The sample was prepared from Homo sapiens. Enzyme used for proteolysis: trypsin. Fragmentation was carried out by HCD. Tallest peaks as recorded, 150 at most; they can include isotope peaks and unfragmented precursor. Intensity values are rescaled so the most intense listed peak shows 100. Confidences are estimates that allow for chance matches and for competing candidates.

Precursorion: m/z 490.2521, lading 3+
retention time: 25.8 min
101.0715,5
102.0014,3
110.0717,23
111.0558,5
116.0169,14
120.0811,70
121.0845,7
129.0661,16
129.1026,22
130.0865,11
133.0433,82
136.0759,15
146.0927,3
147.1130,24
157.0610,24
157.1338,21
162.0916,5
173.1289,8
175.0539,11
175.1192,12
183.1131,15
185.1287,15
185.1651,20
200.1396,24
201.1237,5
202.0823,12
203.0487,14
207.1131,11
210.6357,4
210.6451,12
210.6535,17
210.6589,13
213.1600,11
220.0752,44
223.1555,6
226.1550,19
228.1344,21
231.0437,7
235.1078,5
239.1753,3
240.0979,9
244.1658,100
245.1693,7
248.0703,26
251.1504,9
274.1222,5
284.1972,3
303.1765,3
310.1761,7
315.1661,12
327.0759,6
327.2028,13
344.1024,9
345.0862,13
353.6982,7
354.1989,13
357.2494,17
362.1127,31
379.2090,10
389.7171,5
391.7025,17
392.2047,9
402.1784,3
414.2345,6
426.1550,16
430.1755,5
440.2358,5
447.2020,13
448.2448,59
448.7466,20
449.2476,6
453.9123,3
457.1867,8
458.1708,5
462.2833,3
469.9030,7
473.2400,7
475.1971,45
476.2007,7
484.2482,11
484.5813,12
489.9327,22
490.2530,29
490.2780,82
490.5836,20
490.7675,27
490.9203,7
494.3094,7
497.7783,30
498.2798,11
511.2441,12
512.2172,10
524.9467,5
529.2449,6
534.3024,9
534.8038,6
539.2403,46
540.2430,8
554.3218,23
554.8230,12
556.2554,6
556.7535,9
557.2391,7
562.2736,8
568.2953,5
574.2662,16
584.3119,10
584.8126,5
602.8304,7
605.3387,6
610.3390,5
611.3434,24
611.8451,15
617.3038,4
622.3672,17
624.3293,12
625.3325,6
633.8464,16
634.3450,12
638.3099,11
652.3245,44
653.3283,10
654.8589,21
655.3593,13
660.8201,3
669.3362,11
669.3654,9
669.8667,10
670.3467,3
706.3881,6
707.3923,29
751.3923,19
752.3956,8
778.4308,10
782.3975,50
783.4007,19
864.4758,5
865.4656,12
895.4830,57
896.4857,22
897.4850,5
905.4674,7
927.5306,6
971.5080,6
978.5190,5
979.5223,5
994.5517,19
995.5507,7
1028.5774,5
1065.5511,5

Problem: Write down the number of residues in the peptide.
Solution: Residue count: 12.

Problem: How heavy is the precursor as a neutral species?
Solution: From (m/z − 1.00728) × 3 we get 1467.734 Da.

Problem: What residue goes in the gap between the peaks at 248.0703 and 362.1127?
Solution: The spacing of 114.0424 matches asparagine (N), whose residue mass is 114.0429.

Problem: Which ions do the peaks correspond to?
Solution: 147.11 y1, 244.17 y2, 357.25 y3, 494.31 y4, 622.37 y5, 782.40 y6, 391.70 y6^2, 895.48 y7, 448.24 y7^2, 994.55 y8, 497.78 y8^2, 554.32 y9^2, 611.34 y10^2, 654.86 y11^2, 248.07 b2, 362.11 b3, 475.20 b4, 574.27 b5, 556.75 b9^2, 129.10 y1-18, 130.09 y1-17, 226.16 y2-18, 605.34 y5-17, 303.18 y5-17^2, 602.83 y10-17^2, 344.10 b3-18, 345.09 b3-17, 457.19 b4-18, 458.17 b4-17, 556.26 b5-18, 557.24 b5-17, 669.34 b6-18, 133.04 a1, 220.08 a2, 447.20 a4, 484.25 p-18^3, 484.58 p-17^3, 490.25 p^3, 185.17 internal LV-28, 200.14 internal NL-28, 202.08 internal SN, 213.16 internal LV, 223.16 internal HI-28, 228.13 internal NL, 251.15 internal HI, 274.12 internal LC[Carbamidomethyl], 315.17 internal SNL, 327.20 internal NLV, 379.21 internal QHI, 402.18 internal LC[Carbamidomethyl]Q, 414.23 internal SNLV, 426.16 internal C[Carbamidomethyl]QH, 539.24 internal LC[Carbamidomethyl]QH, 101.07 imm(Q), 110.07 imm(H), 245.17 y2 isotope, 392.20 y6^2 isotope, 448.75 y7^2 isotope, 449.25 y7^2 2nd isotope, 476.20 b4 isotope, 490.58 p^3 isotope, 490.92 p^3 2nd isotope, 498.28 y8^2 isotope, 540.24 internal LC[Carbamidomethyl]QH isotope, 554.82 y9^2 isotope, 611.85 y10^2 isotope, 655.36 y11^2 isotope, 783.40 y6 isotope, 896.49 y7 isotope, 897.49 y7 2nd isotope, 995.55 y8 isotope

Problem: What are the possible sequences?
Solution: C[Carbamidomethyl]SNLVLC[Carbamidomethyl]QHIPK [firm]

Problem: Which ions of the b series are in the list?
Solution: b2, b3, b4, b5 and b9.

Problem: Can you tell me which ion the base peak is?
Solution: That's y2 at m/z 244.1658, in other words the last 2 residues (PK), charge 1+.

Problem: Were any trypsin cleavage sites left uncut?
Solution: None.